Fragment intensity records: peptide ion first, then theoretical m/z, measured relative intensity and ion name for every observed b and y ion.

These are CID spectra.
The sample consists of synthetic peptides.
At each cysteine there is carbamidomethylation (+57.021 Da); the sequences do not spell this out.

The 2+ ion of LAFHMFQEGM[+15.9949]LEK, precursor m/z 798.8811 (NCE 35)
276.155 4 y_2
332.197 2 b_3
389.239 9 y_3
425.702 2 y_7++
469.256 24 b_4
502.737 2 b_8++
531.247 2 b_9++
536.275 5 y_4
564.757 2 y_9++
593.296 30 y_5
600.296 51 b_5
604.765 8 b_10++
633.286 100 y_10++
661.307 7 b_11++
706.820 55 y_11++
722.339 26 y_6
725.828 9 b_12++
742.339 18 y_12++
747.365 36 b_6
850.398 26 y_7
875.423 26 b_7
997.466 99 y_8
1004.466 30 b_8
1061.487 9 b_9
1128.506 88 y_9
1208.523 12 b_10
1265.565 15 y_10
1321.607 14 b_11
1412.634 2 y_11
1450.649 24 b_12

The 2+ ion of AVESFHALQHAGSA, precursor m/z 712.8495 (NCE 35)
300.155 3 b_3
305.146 7 y_4
342.177 3 y_7++
387.187 3 b_4
428.222 6 b_8++
442.204 10 y_5
446.225 5 y_9++
492.251 2 b_9++
519.759 2 y_10++
534.256 5 b_5
560.780 18 b_10++
563.275 8 y_11++
570.263 12 y_6
596.299 38 b_11++
624.810 100 b_12++
627.797 14 y_12++
668.326 82 b_13++
671.315 15 b_6
677.331 20 y_13++
683.347 13 y_7
742.352 8 b_7
754.384 12 y_8
855.436 15 b_8
891.443 16 y_9
983.495 17 b_9
1038.512 4 y_10
1120.553 18 b_10
1125.544 4 y_11
1191.591 1 b_11
1254.586 2 y_12

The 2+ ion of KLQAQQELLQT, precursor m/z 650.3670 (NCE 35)
242.186 6 b_2
248.124 10 y_2
361.208 6 y_3
370.245 6 b_3
441.282 6 b_4
470.267 7 b_8++
474.292 3 y_4
526.809 30 b_9++
569.341 10 b_5
590.838 100 b_10++
603.335 3 y_5
697.399 7 b_6
731.393 6 y_6
826.442 10 b_7
859.452 3 y_7
930.489 4 y_8
939.526 38 b_8
1052.610 65 b_9
1058.548 1 y_9

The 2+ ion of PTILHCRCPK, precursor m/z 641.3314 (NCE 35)
199.108 8 b_2
244.166 10 y_2
312.192 23 b_3
404.196 12 y_3
425.276 17 b_4
429.197 12 y_6++
485.739 15 y_7++
519.752 23 b_8++
542.281 52 y_8++
560.297 21 y_4
562.335 27 b_5
568.279 12 b_9++
592.805 35 y_9++
720.328 56 y_5
722.365 12 b_6
857.387 100 y_6
878.466 12 b_7
970.471 35 y_7
1038.497 23 b_8
1083.555 6 y_8